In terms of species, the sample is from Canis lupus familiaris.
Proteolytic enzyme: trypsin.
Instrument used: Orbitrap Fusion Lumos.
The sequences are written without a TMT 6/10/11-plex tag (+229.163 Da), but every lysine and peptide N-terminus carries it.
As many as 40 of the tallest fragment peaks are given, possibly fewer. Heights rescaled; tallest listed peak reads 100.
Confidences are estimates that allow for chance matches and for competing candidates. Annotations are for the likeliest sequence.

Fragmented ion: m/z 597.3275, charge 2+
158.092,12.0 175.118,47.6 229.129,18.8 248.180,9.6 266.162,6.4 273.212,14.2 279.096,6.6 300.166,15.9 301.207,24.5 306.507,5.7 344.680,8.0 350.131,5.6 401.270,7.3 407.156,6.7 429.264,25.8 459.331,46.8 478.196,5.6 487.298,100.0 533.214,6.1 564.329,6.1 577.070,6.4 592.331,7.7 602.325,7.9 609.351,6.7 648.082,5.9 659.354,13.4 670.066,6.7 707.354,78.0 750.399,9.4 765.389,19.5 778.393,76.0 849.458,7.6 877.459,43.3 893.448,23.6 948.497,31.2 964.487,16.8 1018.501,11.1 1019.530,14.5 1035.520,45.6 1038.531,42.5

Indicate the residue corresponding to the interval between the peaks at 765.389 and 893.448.
The distance between the peaks is 128.059, which fits the residue mass of glutamine (Q), 128.059.

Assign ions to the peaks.
175.118: y1 +R
487.298: y5
602.325: y6 +D
765.389: y7 +Y
893.448: y8 +Q
301.207: b1 +A
429.264: b2 +Q
592.331: b3 +Y
707.354: b4 +D
778.393: b5 +A
877.459: b6 +V
948.497: b7 +A
1019.530: b8 +A
158.092: y1-NH3
229.129: y2-NH3
300.166: y3-NH3
273.212: a1
401.270: a2
564.329: a3
750.399: a5
279.096: int YD
350.131: int YDA
407.156: int QYD
478.196: int QYDA

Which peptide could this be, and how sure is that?
AQYDAVAAR - almost certain

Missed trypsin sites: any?
Count: 0.

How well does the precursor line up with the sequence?
Calculated m/z 597.3274 implies an error of +0.1 ppm.

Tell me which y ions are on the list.
y1, y5, y6, y7 and y8.

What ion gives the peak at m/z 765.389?
At m/z 765.389 the ion is y7, which denotes the last 7 residues (YDAVAAR), charge 1+.